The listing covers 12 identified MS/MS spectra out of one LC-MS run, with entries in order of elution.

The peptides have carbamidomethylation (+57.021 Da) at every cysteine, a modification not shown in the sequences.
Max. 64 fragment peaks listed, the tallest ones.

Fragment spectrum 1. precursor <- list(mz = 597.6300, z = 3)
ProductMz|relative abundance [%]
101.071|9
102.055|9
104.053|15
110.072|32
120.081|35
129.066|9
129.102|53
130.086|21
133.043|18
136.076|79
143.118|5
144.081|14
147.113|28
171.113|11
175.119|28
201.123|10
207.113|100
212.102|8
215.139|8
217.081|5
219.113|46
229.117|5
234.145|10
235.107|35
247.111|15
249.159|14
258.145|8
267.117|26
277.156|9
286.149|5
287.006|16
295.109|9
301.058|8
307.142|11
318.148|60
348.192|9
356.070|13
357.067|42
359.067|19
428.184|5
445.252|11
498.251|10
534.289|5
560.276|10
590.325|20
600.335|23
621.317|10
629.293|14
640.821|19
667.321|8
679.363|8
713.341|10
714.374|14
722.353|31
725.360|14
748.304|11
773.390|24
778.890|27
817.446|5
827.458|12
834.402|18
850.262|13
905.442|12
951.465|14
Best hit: SFLYSELSN[+0.9840]KSKSGDK
Est. probability: 90%
Calculated mass: 1789.8734 Da
Matched peaks: [(147.11, "y1"), (534.29, "y5"), (621.32, "y6"), (951.47, "y9"), (640.82, "y12++"), (722.35, "y13++"), (778.89, "y14++"), (235.11, "b2"), (348.19, "b3"), (629.29, "b11++"), (129.10, "y1-H2O"), (130.09, "y1-NH3"), (713.34, "y13-H2O++"), (207.11, "a2"), (102.06, "immonium E"), (120.08, "immonium F"), (136.08, "immonium Y")]

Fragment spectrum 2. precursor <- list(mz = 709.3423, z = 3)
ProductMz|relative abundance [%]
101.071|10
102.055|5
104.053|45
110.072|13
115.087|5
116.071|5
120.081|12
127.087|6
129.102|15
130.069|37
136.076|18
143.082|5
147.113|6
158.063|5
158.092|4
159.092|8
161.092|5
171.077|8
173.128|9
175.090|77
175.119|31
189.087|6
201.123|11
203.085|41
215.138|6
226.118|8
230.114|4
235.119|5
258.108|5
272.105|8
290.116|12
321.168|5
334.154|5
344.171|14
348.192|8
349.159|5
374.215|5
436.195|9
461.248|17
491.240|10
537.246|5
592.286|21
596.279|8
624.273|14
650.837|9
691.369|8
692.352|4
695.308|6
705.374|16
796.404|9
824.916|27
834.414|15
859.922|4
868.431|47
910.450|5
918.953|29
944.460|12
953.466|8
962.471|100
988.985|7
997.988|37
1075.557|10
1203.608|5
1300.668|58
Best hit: MASTSGGPHPQLQELMSAQR
Est. probability: 99%
Calculated mass: 2125.0045 Da
Matched peaks: [(175.12, "y1"), (374.22, "y3"), (461.25, "y4"), (592.29, "y5"), (705.37, "y6"), (834.41, "y7"), (962.47, "y8"), (1075.56, "y9"), (1203.61, "y10"), (1300.67, "y11"), (650.84, "y11++"), (796.40, "y14++"), (824.92, "y15++"), (868.43, "y16++"), (918.95, "y17++"), (997.99, "y19++"), (203.09, "b2"), (290.12, "b3"), (158.09, "y1-NH3"), (944.46, "y8-H2O"), (859.92, "y16-NH3++"), (953.47, "y18-H2O++"), (988.99, "y19-H2O++"), (272.11, "b3-H2O"), (175.09, "a2"), (161.09, "ST-CO internal"), (171.08, "ST-H2O internal"), (189.09, "ST internal"), (226.12, "PQ internal"), (230.11, "QE-CO internal"), (235.12, "PH internal"), (258.11, "QE internal"), (349.16, "GGPH internal"), (101.07, "immonium Q"), (102.06, "immonium E"), (104.05, "immonium M"), (110.07, "immonium H")]

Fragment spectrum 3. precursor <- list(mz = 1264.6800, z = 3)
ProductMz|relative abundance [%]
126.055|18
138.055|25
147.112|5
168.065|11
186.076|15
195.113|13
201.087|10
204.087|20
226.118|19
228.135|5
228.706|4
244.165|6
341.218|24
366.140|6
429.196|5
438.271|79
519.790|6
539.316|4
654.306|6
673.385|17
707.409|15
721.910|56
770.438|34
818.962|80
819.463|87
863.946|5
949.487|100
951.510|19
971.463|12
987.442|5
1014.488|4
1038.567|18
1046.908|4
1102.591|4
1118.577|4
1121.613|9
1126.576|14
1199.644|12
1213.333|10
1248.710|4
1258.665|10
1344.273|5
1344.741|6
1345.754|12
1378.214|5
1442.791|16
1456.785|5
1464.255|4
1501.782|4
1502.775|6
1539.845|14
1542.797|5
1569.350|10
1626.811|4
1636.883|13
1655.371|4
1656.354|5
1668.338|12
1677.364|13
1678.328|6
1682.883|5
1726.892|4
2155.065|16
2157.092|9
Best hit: AEVEPQPQPEPTPVREEIKPPPPPLPPHPATPPPK as its M+1 isotope
Est. probability: 90%
Calculated mass: 3790.0094 Da
Matched peaks: [(147.11, "y1"), (244.17, "y2"), (341.22, "y3"), (438.27, "y4"), (539.32, "y5"), (707.41, "y7"), (1038.57, "y10"), (519.79, "y10++"), (1248.71, "y12"), (1345.75, "y13"), (673.39, "y13++"), (1442.79, "y14"), (721.91, "y14++"), (1539.85, "y15"), (770.44, "y15++"), (818.96, "y16++"), (1456.79, "y27++"), (1569.35, "y29++"), (201.09, "b2"), (429.20, "b4"), (654.31, "b6"), (2155.07, "b19"), (1126.58, "b20++"), (1542.80, "b28++"), (1677.36, "b31++"), (1258.67, "parent-NH3+++"), (195.11, "PP internal"), (226.12, "PQ internal"), (819.46, "y16++ isotope")]

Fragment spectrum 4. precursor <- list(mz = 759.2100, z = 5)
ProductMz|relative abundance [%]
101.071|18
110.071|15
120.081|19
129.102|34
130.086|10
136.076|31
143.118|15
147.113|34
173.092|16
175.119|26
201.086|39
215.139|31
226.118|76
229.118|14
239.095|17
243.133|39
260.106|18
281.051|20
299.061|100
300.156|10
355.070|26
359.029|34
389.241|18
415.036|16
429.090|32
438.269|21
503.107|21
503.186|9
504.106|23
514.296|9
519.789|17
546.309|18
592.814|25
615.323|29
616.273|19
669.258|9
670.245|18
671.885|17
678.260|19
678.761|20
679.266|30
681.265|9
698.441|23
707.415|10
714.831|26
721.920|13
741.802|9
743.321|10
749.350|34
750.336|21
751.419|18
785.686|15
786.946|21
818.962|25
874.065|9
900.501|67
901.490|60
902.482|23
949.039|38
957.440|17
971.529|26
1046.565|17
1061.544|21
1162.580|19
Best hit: AEVEPQPQPEPTPVREEIKPPPPPLPPHPATPPPK as its M+1 isotope
Est. probability: 90%
Calculated mass: 3790.0094 Da
Matched peaks: [(147.11, "y1"), (438.27, "y4"), (707.42, "y7"), (519.79, "y10++"), (721.92, "y14++"), (818.96, "y16++"), (546.31, "y16+++"), (971.53, "y27+++"), (1046.57, "y29+++"), (201.09, "b2"), (300.16, "b3"), (129.10, "y1-H2O"), (130.09, "y1-NH3"), (173.09, "a2"), (101.07, "immonium Q"), (110.07, "immonium H")]

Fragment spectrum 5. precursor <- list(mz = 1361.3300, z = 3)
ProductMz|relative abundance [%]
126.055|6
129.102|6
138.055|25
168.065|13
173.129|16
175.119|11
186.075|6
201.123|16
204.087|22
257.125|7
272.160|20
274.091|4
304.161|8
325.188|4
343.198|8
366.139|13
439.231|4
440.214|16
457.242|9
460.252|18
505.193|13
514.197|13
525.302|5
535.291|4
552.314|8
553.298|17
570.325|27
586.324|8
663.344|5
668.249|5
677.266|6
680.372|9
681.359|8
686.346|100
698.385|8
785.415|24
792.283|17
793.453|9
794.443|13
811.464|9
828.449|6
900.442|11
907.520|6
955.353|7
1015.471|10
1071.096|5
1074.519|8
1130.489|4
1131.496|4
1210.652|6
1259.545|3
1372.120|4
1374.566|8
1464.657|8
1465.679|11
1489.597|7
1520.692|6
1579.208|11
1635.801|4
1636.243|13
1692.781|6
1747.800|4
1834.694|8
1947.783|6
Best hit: SLAANLQLLTQGQSEQKPLILTEDDDEDDDVPEGVER as its M+1 isotope
Est. probability: 90%
Calculated mass: 4079.9659 Da
Matched peaks: [(175.12, "y1"), (304.16, "y2"), (460.25, "y4"), (686.35, "y6"), (785.42, "y7"), (900.44, "y8"), (1015.47, "y9"), (1130.49, "y10"), (1259.55, "y11"), (1374.57, "y12"), (1489.60, "y13"), (1834.69, "y16"), (1947.78, "y17"), (1372.12, "y24++"), (1464.66, "y26++"), (1579.21, "y28++"), (201.12, "b2"), (272.16, "b3"), (343.20, "b4"), (457.24, "b5"), (570.33, "b6"), (698.39, "b7"), (811.46, "b8"), (1747.80, "y31-NH3++"), (325.19, "b4-H2O"), (439.23, "b5-H2O"), (440.21, "b5-NH3"), (552.31, "b6-H2O"), (553.30, "b6-NH3"), (680.37, "b7-H2O"), (681.36, "b7-NH3"), (793.45, "b8-H2O"), (794.44, "b8-NH3"), (907.52, "b9-NH3"), (173.13, "a2"), (257.13, "AAN internal"), (1131.50, "y10 isotope")]

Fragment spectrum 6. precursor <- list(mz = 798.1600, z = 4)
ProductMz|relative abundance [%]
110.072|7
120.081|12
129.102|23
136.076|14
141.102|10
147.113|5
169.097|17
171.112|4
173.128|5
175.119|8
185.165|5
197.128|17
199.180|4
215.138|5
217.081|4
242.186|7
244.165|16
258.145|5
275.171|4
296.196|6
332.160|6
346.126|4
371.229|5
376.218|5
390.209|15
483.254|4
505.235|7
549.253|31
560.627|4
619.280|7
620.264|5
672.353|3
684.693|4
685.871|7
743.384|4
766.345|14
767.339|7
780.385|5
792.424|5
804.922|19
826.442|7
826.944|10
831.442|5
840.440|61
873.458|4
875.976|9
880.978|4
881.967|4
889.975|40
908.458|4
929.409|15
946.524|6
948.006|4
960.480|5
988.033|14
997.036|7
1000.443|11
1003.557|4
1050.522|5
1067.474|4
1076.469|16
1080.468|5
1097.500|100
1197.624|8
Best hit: LKETAEAFLGHPVTNAVITVPAYFNDSQR as its M+1 isotope
Est. probability: 90%
Calculated mass: 3187.6302 Da
Matched peaks: [(175.12, "y1"), (390.21, "y3"), (505.24, "y4"), (619.28, "y5"), (766.35, "y6"), (929.41, "y7"), (1000.44, "y8"), (1097.50, "y9"), (549.25, "y9++"), (242.19, "b2"), (371.23, "b3"), (672.35, "b6"), (743.38, "b7"), (1003.56, "b9"), (1197.62, "b11"), (804.92, "b15++"), (840.44, "b16++"), (560.63, "b16+++"), (889.98, "b17++"), (946.52, "b18++"), (997.04, "b19++"), (1080.47, "y9-NH3"), (831.44, "b16-H2O++"), (880.98, "b17-H2O++"), (988.03, "b19-H2O++"), (141.10, "PA-CO internal"), (169.10, "PA internal"), (171.11, "LG internal"), (197.13, "PV internal"), (215.14, "IT internal"), (258.15, "KE internal"), (332.16, "PAY internal"), (483.25, "PVTNA internal"), (110.07, "immonium H"), (120.08, "immonium F"), (136.08, "immonium Y")]

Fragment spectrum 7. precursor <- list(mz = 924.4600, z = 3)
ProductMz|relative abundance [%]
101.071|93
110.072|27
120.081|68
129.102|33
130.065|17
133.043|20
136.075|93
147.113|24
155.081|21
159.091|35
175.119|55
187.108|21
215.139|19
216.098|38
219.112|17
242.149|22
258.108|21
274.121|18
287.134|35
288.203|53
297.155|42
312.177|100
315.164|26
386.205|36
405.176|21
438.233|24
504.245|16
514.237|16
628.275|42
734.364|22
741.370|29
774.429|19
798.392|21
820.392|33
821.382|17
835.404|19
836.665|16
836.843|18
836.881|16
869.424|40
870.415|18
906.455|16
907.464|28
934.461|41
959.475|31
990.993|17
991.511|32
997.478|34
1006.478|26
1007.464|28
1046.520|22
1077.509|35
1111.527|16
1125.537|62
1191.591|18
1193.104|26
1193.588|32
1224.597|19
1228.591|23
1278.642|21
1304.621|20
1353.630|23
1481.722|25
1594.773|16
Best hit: VSQAFEQLCLLQEVQQQLNSDHR as its M+1 isotope
Est. probability: 90%
Calculated mass: 2769.3504 Da
Matched peaks: [(175.12, "y1"), (312.18, "y2"), (514.24, "y4"), (628.28, "y5"), (741.37, "y6"), (869.42, "y7"), (997.48, "y8"), (1125.54, "y9"), (1224.60, "y10"), (1353.63, "y11"), (1481.72, "y12"), (1594.77, "y13"), (934.46, "y15++"), (990.99, "y16++"), (1193.10, "y19++"), (1228.59, "y20++"), (187.11, "b2"), (315.16, "b3"), (386.21, "b4"), (1046.52, "y17-NH3++"), (297.16, "b3-H2O"), (216.10, "SQ internal"), (219.11, "AF internal"), (242.15, "QL internal"), (258.11, "EQ internal"), (274.12, "LC internal"), (287.13, "SQA internal"), (405.18, "FEQ internal"), (101.07, "immonium Q"), (110.07, "immonium H"), (120.08, "immonium F"), (133.04, "immonium C(cam)")]

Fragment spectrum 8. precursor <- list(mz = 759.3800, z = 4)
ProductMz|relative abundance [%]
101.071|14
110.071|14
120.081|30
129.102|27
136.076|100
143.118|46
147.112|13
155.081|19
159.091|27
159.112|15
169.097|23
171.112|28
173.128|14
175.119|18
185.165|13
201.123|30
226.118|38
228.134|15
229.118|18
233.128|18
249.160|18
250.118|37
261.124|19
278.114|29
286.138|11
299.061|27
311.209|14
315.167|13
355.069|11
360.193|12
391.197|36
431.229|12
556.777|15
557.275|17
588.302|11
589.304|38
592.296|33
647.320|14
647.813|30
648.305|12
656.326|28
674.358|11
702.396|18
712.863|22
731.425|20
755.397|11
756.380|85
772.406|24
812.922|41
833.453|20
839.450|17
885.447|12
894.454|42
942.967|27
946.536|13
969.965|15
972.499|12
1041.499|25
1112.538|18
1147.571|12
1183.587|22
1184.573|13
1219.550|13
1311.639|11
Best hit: AVGSPYVVESTGVYLSIQAASDHISAGAQR as its M+1 isotope
Est. probability: 90%
Calculated mass: 3032.5203 Da
Matched peaks: [(175.12, "y1"), (431.23, "y4"), (589.30, "y6"), (702.40, "y7"), (839.45, "y8"), (1041.50, "y10"), (1112.54, "y11"), (556.78, "y11++"), (1183.59, "y12"), (592.30, "y12++"), (1311.64, "y13"), (656.33, "y13++"), (712.86, "y14++"), (756.38, "y15++"), (812.92, "y16++"), (894.45, "y17++"), (972.50, "y19++"), (171.11, "b2"), (228.13, "b3"), (315.17, "b4"), (674.36, "b7"), (1147.57, "b12"), (647.32, "y13-H2O++"), (647.81, "y13-NH3++"), (885.45, "y17-H2O++"), (557.28, "b6-H2O"), (755.40, "b8-H2O"), (143.12, "a2"), (173.13, "LS-CO internal"), (201.12, "LS internal"), (229.12, "VE internal"), (233.13, "PY-CO internal"), (261.12, "PY internal"), (360.19, "PYV internal"), (588.30, "PYVVE internal"), (101.07, "immonium Q"), (110.07, "immonium H"), (136.08, "immonium Y")]

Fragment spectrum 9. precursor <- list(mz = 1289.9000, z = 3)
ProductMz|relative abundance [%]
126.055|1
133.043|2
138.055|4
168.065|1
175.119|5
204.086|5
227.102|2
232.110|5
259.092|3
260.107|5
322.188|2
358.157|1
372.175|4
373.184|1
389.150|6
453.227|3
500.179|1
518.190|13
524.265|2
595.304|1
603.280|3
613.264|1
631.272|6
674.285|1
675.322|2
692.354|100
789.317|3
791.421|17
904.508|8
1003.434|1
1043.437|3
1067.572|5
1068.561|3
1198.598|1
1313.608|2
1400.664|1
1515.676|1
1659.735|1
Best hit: CVEELPEWNFDGSSTLQSEGSN[+0.9840]SDMYLVPAAMFR
Est. probability: 90%
Calculated mass: 3866.6750 Da
Matched peaks: [(175.12, "y1"), (322.19, "y2"), (453.23, "y3"), (524.27, "y4"), (595.30, "y5"), (692.35, "y6"), (791.42, "y7"), (904.51, "y8"), (1067.57, "y9"), (1198.60, "y10"), (1400.66, "y12"), (1515.68, "y13"), (1659.74, "y15"), (260.11, "b2"), (389.15, "b3"), (518.19, "b4"), (631.27, "b5"), (1043.44, "b8"), (675.32, "y6-NH3"), (500.18, "b4-H2O"), (613.26, "b5-H2O"), (133.04, "a1"), (232.11, "a2"), (603.28, "a5"), (227.10, "PE internal"), (259.09, "EE internal"), (372.18, "EEL internal"), (789.32, "PEWNFD internal")]

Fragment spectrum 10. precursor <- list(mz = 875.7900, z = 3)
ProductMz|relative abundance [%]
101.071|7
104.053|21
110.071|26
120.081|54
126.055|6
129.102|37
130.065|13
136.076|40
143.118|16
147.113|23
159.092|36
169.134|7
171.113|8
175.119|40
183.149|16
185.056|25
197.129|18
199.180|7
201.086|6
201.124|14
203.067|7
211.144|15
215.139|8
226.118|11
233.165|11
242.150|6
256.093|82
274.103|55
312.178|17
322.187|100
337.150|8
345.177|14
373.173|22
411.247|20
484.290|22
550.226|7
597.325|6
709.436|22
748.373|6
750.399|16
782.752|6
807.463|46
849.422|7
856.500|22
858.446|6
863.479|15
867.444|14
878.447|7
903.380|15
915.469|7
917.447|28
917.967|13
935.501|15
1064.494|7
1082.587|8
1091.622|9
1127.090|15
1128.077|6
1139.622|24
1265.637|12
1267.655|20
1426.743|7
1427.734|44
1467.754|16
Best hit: DSAVWTGGSILASLQGFQPLWVHR
Est. probability: 90%
Calculated mass: 2624.3500 Da
Matched peaks: [(175.12, "y1"), (312.18, "y2"), (411.25, "y3"), (597.33, "y4"), (807.46, "y6"), (1082.59, "y8"), (1139.62, "y9"), (1267.66, "y10"), (1127.09, "y20++"), (203.07, "b2"), (274.10, "b3"), (373.17, "b4"), (185.06, "b2-H2O"), (256.09, "b3-H2O"), (345.18, "a4"), (143.12, "AV-CO internal"), (171.11, "AV internal"), (183.15, "PL-CO internal"), (201.12, "SI internal"), (211.14, "PL internal"), (226.12, "QP internal"), (242.15, "LQ internal"), (101.07, "immonium Q"), (110.07, "immonium H"), (120.08, "immonium F"), (159.09, "immonium W")]

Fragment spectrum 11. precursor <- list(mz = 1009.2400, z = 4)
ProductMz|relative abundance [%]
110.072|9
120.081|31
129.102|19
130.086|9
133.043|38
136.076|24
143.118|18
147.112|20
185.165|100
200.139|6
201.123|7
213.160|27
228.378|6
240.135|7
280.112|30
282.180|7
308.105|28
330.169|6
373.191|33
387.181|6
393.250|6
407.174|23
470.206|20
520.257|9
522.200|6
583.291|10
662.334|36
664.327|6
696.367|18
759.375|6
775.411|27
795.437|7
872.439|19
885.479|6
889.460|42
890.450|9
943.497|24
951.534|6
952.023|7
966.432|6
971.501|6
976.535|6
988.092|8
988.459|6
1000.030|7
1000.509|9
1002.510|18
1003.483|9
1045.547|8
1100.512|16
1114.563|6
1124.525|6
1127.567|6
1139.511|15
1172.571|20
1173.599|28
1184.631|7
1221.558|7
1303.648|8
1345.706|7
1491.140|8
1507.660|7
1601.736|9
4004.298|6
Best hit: VICFVDVSTLNVEDKDYKDAASSSSEGNLNLGSLEEK as its M+1 isotope
Est. probability: 90%
Calculated mass: 4031.9158 Da
Matched peaks: [(147.11, "y1"), (662.33, "y6"), (775.41, "y7"), (889.46, "y8"), (1173.60, "y11"), (1100.51, "y31+++"), (213.16, "b2"), (373.19, "b3"), (520.26, "b4"), (1124.53, "b31+++"), (1172.57, "b33+++"), (129.10, "y1-H2O"), (130.09, "y1-NH3"), (387.18, "y3-H2O"), (872.44, "y8-NH3"), (1003.48, "b9-H2O"), (1507.66, "b28-NH3++"), (185.17, "a2"), (201.12, "SL internal"), (280.11, "CF-CO internal"), (308.11, "CF internal"), (407.17, "CFV internal"), (522.20, "CFVD internal"), (120.08, "immonium F"), (133.04, "immonium C(cam)"), (136.08, "immonium Y")]

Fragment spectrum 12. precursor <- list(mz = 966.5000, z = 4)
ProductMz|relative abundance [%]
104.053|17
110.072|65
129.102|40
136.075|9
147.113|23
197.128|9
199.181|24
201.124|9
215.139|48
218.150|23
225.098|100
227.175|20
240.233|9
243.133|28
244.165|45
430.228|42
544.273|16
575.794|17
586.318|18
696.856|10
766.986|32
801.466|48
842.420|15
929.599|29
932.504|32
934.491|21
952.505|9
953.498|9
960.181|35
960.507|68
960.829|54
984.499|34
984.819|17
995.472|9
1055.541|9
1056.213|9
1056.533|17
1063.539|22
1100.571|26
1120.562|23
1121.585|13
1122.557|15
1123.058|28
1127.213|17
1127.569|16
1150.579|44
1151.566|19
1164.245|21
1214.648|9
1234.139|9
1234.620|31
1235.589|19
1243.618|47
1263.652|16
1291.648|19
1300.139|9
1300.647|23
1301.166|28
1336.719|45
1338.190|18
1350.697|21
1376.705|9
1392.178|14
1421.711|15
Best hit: EIIQDVTLHDLDVANARPQGGQDILSMMGQLMKPK as its M+1 isotope
Est. probability: 90%
Calculated mass: 3860.9587 Da
Matched peaks: [(147.11, "y1"), (244.17, "y2"), (801.47, "y7"), (932.50, "y8"), (1063.54, "y9"), (1150.58, "y10"), (575.79, "y10++"), (1263.65, "y11"), (1055.54, "y29+++"), (243.13, "b2"), (696.86, "b12++"), (952.51, "b17++"), (1243.62, "b23++"), (1120.56, "b31+++"), (1164.25, "b32+++"), (129.10, "y1-H2O"), (1056.53, "b19-NH3++"), (1234.62, "b23-H2O++"), (1291.65, "b24-NH3++"), (215.14, "a2"), (104.05, "immonium M"), (110.07, "immonium H")]

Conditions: Source species: Homo sapiens. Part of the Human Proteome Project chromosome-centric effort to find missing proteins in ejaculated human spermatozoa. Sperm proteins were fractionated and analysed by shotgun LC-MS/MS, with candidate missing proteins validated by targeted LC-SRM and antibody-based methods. Recorded for this sample: material: ejaculated spermatozoa. Peptides were produced with trypsin as the protease. The method of fragmentation was HCD.